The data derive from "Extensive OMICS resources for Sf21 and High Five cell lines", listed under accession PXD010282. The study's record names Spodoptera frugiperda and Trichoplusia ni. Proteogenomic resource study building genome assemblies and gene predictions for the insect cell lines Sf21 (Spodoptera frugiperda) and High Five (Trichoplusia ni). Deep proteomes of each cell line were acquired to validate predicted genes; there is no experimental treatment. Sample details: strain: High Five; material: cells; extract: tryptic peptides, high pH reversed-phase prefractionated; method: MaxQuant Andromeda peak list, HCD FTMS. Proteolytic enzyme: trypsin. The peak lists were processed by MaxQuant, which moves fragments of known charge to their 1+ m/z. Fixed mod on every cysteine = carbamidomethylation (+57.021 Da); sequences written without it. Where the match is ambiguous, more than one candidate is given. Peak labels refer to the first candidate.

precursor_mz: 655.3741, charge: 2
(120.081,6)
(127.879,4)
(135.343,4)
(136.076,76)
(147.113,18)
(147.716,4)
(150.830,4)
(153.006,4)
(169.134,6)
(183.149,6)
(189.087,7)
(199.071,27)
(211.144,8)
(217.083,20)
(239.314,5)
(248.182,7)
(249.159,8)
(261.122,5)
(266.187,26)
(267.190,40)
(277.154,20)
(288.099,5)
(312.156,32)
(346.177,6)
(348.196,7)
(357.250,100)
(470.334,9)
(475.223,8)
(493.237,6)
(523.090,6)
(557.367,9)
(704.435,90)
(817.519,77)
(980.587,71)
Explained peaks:
ion	m/z
y1	147.11
y3	357.25
y4	470.33
y5	557.37
y6	704.44
y7	817.52
y8	980.59
b2	217.08
b2-H2O	199.07
b3-H2O	312.16
b4-H2O	475.22
a2	189.09
internal LP-CO	183.15
internal LP	211.14
internal IY-CO	249.16
internal IY	277.15
Imm-F	120.08
Imm-Y	136.08
Likeliest peptide: ESIYLFSLPIK [99%]
Error: +0.5 ppm | Explained intensity: 81% | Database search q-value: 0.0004 | From protein: Small ribosomal subunit protein uS5 (LOC118263612, Q8I865) | Taxon: Spodoptera frugiperda | Residues the ladder does not order: E1-S2, P9-I10